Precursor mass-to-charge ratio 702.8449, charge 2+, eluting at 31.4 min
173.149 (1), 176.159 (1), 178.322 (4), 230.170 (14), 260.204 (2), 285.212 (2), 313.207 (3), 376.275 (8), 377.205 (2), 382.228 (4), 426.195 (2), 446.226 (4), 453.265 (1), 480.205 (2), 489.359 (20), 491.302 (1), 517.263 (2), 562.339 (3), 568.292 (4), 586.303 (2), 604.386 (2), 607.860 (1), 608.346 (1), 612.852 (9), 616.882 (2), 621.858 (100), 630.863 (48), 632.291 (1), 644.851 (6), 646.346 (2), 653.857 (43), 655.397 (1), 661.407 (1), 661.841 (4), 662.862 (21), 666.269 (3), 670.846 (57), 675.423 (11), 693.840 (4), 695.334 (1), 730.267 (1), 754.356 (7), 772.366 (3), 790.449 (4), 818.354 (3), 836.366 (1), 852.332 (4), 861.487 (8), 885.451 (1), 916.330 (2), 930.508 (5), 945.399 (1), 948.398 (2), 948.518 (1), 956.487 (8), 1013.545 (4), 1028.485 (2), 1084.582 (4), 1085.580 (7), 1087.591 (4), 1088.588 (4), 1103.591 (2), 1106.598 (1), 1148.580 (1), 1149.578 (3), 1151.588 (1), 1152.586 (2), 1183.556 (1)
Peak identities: 670.85 [p-CH4SO²⁺]; 653.86 [p-H3PO4²⁺]; 230.17 [intact tag]; 861.49 [y6]; 376.28 [y1]; 930.51 [y7-H3PO4]; 446.23 [b2-H3PO4]; 790.45 [y5]; 693.84 [p-H2O²⁺]; 377.21 [b1]; 604.39 [y3]; 1028.49 [y7]; 480.21 [b2-CH4SO]; 517.26 [b3-H3PO4]; 661.41 [y4]
Candidate: (tmt)-M(ox)S(ph)AEGVEK(tmt)
Certainty: 99%
Not ruled out: nothing close
Monoisotopic mass: 1403.6773 Da; Mass error: -1.5 ppm; Intensity explained: 32%; Bonds covered: 6 of 7; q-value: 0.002; Protein's organism: Mus musculus; Residues the ladder does not order: V6-E7

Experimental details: Sample organism: Mus musculus. The sample: strain: C57BL/6J; material: quadriceps muscle; extract: TiO2 phosphopeptide enrichment (acetyl-lysine flow-through); sex: female; mixed groups: young, aged, aged + Corylin, pooled reference. Proteins were proteolysed with trypsin. Instrument of acquisition: Orbitrap Fusion Lumos.